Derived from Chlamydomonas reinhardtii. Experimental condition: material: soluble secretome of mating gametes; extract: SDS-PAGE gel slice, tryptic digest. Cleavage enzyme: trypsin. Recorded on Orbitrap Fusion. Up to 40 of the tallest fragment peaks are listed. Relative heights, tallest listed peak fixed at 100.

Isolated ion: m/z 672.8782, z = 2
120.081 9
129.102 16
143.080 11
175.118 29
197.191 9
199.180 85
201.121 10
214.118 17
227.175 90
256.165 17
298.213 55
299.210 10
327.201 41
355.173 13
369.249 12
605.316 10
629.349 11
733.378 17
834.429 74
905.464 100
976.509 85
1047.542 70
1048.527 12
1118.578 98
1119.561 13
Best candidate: LLAAAATQSELTR [0.99]
Mods: none | Chemical formula: C57H101N17O20 | Mass error: +0.7 ppm | Backbone bonds with an ion: 7 of 12 | Organism: Chlamydomonas reinhardtii
Ions assigned:
int. AA 143.080
y1 175.118
a2 199.180
int. AAA 214.118
b2 227.175
int. LAA 256.165
b3 298.213
int. LAAA 327.201
b4 369.249
y6 733.378
y7 834.429
y8 905.464
y9 976.509
y10 1047.542
y11 1118.578